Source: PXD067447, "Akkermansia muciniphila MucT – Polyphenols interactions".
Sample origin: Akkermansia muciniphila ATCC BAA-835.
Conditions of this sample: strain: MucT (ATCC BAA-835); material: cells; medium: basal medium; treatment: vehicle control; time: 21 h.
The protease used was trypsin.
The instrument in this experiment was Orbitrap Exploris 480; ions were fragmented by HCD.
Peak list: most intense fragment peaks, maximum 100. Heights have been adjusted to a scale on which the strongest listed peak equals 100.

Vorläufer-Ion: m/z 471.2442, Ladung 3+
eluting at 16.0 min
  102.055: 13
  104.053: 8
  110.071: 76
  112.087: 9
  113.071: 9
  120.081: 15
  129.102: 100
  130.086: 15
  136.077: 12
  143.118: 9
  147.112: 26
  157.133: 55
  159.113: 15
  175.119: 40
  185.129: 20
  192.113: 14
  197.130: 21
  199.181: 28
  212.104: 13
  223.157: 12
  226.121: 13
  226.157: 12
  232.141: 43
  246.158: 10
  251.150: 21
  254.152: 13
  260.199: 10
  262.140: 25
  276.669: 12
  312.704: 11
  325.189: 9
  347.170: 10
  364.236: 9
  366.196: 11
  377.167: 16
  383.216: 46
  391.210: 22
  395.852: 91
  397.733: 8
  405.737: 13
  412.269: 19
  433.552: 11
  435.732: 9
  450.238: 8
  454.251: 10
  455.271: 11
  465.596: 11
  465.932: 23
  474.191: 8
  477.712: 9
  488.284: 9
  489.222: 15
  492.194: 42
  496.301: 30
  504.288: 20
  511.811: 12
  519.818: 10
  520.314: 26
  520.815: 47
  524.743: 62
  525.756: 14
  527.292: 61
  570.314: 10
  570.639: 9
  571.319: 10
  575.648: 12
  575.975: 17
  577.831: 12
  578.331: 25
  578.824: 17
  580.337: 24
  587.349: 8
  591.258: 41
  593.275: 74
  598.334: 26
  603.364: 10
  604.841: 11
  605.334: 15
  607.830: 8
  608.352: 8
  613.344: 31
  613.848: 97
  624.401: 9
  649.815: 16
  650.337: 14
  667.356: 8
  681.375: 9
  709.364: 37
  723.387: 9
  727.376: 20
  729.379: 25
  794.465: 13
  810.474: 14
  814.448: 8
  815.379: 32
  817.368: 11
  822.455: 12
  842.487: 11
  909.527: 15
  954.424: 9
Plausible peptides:
* ILHAMDRLDDGR | 0.99
Mods: none; Calculated mass: 1410.7038 Da; Precursor mass error: +4.9 ppm; Intensity explained: 23%; Bonds covered: 8 of 11; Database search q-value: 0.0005; Species: Akkermansia muciniphila; Neutral mass: 1410.711 Da; Order not fixed by the main ion series: M5-D6, R7-D9
Identified fragments: y(10)(3+) (395.852), imm(H) (110.071), y(10)(2+) (593.275), y(9)(2+) (524.743), y(2) (232.141), y(1) (175.119), a(2) (199.181), y(11)(2+) (649.815), y(8)(2+) (489.222), y(6)(2+) (366.196), y(3) (347.170), b(3) (364.236), imm(R-NH3) (112.087), imm(M) (104.053)